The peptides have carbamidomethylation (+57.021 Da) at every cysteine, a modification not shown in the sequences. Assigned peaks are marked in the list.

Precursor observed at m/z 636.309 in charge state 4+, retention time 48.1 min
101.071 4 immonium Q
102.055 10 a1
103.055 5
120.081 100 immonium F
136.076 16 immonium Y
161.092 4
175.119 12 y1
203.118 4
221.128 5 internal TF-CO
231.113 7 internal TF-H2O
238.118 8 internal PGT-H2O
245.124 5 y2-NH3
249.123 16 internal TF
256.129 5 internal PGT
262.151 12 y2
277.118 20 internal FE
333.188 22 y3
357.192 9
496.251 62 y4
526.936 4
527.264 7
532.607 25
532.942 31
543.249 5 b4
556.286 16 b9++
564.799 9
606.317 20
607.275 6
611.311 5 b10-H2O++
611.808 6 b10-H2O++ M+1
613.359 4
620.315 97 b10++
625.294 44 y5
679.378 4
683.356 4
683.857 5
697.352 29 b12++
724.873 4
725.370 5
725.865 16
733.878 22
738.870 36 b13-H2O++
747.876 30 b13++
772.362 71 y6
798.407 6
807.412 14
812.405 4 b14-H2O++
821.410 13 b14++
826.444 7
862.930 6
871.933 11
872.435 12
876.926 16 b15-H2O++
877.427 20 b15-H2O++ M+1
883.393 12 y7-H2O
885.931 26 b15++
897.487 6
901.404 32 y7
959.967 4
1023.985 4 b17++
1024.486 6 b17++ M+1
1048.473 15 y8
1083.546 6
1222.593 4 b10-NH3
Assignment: EREQPPRFAQPGTFEFEYASR
Conf.: 99%
Mods: none | Share of listed intensity explained: 75% | Bond coverage: 12 of 20 | Protein match: Paraspeckle component 1 (PSPC1, Q8WXF1) | Protein's organism: Homo sapiens

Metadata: The biological material was derived from Homo sapiens. Experimental condition: strain: HEK293; material: cells; extract: total proteome; method: SILAC labelling; fraction: 03. Protease used: trypsin. Fragmentation technique: HCD.